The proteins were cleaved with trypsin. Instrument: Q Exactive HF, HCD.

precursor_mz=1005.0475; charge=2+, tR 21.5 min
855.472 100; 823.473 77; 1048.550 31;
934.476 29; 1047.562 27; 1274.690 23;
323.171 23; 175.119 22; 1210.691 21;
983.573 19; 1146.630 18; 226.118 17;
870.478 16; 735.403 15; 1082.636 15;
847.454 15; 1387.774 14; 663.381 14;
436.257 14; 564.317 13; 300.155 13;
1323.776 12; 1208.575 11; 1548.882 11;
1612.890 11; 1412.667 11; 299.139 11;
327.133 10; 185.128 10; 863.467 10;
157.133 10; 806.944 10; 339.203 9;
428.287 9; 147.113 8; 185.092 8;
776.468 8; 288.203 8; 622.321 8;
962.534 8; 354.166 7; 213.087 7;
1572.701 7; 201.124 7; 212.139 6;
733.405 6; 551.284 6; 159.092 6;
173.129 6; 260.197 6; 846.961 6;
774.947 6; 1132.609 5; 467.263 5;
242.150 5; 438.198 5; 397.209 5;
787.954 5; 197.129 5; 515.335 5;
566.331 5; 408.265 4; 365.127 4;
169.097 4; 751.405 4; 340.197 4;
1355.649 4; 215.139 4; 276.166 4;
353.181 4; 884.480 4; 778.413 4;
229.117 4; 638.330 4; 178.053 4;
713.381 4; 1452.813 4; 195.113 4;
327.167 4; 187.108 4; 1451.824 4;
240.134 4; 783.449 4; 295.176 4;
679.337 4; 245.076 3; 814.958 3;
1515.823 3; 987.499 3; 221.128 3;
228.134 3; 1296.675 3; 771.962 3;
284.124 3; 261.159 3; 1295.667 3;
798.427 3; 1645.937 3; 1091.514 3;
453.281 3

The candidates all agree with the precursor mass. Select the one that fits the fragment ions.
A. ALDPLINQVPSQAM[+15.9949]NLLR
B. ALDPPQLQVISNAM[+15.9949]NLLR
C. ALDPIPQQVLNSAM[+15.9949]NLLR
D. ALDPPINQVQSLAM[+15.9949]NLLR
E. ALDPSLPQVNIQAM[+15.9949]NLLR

It's B: ALDPPQLQVISNAM[+15.9949]NLLR. Compare the matched b and y ions: 10 for A, 21 for B, 17 for C, 11 for D and 10 for E.

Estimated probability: 99%
Identified fragments:
m/z 855.472: y15^2
m/z 823.473: y15-CH4SO^2
m/z 934.476: y8
m/z 1047.562: y9
m/z 1274.690: y11
m/z 323.171: int. PPQ
m/z 175.119: y1
m/z 1210.691: y11-CH4SO
m/z 1146.630: y10
m/z 870.478: y8-CH4SO
m/z 735.403: b7
m/z 1082.636: y10-CH4SO
m/z 847.454: y7
m/z 1387.774: y12
m/z 663.381: int. PPQLQV
m/z 436.257: int. PPQL
m/z 564.317: int. PPQLQ
m/z 300.155: b3
m/z 1323.776: y12-CH4SO
m/z 1548.882: y14-CH4SO
m/z 1612.890: y14
m/z 185.128: b2
m/z 863.467: b8
m/z 157.133: a2
m/z 806.944: y14^2
m/z 339.203: int. PQL
m/z 288.203: y2
m/z 622.321: b6
m/z 962.534: b9
m/z 733.405: y6
m/z 846.961: y15-NH3^2
m/z 774.947: y14-CH4SO^2
m/z 467.263: int. PQLQ
m/z 438.198: int. DPPQ
m/z 397.209: b4
m/z 515.335: y4
m/z 566.331: int. PQLQV
m/z 1451.824: y13-CH4SO
m/z 783.449: y7-CH4SO
m/z 1515.823: y13
m/z 798.427: y14-NH3^2
m/z 1645.937: y15-CH4SO